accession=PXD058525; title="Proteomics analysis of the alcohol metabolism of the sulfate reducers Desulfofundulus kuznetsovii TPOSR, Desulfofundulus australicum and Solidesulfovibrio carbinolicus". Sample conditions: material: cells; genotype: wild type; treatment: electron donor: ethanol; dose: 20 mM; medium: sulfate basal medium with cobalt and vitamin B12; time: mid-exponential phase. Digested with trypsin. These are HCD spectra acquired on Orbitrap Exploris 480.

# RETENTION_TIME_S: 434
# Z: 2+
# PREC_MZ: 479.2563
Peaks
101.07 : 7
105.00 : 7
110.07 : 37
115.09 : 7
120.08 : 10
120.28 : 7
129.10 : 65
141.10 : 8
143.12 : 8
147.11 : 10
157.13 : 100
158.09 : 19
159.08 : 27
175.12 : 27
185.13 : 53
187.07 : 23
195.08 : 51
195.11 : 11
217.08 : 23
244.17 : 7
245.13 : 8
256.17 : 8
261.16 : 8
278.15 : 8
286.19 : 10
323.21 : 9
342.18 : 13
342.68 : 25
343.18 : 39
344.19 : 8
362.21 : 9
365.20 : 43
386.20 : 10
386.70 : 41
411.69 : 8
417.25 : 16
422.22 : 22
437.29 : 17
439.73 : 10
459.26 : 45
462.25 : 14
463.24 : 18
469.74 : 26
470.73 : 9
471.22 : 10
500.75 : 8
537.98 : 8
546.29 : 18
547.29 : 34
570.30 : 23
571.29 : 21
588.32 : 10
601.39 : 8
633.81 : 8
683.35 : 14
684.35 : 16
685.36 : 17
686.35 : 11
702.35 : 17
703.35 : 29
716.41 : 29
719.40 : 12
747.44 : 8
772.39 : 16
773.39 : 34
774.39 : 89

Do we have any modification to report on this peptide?
No.

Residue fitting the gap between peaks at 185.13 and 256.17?
The peaks are 71.04 apart, matching alanine (A) with residue mass 71.04.

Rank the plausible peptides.
  ALADQPSAGK (confidence 95%)

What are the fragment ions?
Q immonium (101.07); y(1)-H2O (129.10); y(1) (147.11); a(2) (157.13); b(2) (185.13); b(3) (256.17); y(4)-H2O (344.19); y(4) (362.21); y(5) (459.26); y(6)-NH3 (570.30); b(7) (683.35); y(7)-H2O (684.35); y(7) (702.35); y(8) (773.39)

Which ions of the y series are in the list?
y1, y4, y5, y7 and y8.

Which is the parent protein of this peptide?
Aminotransferase (C3Y92_12810, A0A4P6I2J8, Solidesulfovibrio carbinolicus), residues 56 to 65.